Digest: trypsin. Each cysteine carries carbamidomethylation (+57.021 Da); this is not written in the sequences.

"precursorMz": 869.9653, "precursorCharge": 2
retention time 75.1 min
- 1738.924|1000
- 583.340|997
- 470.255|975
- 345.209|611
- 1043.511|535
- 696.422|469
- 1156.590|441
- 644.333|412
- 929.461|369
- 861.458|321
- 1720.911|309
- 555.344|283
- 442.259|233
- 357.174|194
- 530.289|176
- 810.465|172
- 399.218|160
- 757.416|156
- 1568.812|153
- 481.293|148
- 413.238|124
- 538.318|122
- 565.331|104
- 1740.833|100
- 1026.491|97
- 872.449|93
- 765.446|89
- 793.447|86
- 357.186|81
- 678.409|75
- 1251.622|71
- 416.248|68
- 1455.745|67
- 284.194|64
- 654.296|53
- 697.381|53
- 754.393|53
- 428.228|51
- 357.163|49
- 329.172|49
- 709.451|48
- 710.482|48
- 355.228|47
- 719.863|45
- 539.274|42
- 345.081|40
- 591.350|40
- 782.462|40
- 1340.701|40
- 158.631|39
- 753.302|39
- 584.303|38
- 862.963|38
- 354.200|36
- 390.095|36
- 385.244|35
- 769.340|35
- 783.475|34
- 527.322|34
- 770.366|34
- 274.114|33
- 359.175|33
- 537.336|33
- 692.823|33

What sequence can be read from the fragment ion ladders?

For precursor m/z 869.9653 and charge 2+: neutral mass 1737.916 Da.

y ions read from the C-terminal end; the starting point is water plus a proton (19.018):
y ion 345.209: +326.191 = residues left unassigned
y ion 416.248: +71.039 = A
y ion 530.289: +114.041 = N
y ion 644.333: +114.044 = N
y ion 757.416: +113.083 = L/I
y ion 872.449: +115.033 = D
y ion 929.461: +57.012 = G
y ion 1043.511: +114.050 = N
y ion 1156.590: +113.079 = L/I
y ion 1340.701: +184.111 = a gap (could be A + L/I, in either order)
y ion 1455.745: +115.044 = D
y ion 1568.812: +113.067 = L/I
MH+ - last y ion: 170.11 = a gap (could be A + V, or G + L/I, in either order)

b ladder (N-terminus first), start = proton (1.007):
b ion 284.194: +283.187 = residues left unassigned
b ion 399.218: +115.024 = D
b ion 470.255: +71.037 = A
b ion 583.340: +113.085 = L/I
b ion 696.422: +113.082 = L/I
b ion 810.465: +114.043 = N

So far the sequence reads [gap 170.11]LDALLNGDLNNA[gap 326.191], with masses in place of the unread parts. Leu and Ile weigh the same, so both are written L.

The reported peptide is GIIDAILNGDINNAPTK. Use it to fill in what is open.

GI weighs 170.106, for the gap of 170.11.
PTK weighs 326.195, for the gap of 326.191.
Peptide mass: 1737.926 Da (calculated).

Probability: 0.99
Peak identities:
- b3, 284.194
- y3, 345.209
- b4, 399.218
- int IIDA, 413.238
- y4, 416.248
- a5, 442.259
- b5, 470.255
- y5, 530.289
- a6, 555.344
- b6-H2O, 565.331
- b6, 583.340
- y6, 644.333
- b7-H2O, 678.409
- b7, 696.422
- y14-NH3²⁺, 719.863
- y7, 757.416
- b8-NH3, 793.447
- b8, 810.465
- precursor-NH3²⁺, 861.458
- y8, 872.449
- y9, 929.461
- y10-NH3, 1026.491
- y10, 1043.511
- y11, 1156.590
- y13, 1340.701
- y14, 1455.745
- y15, 1568.812
- precursor, 1738.924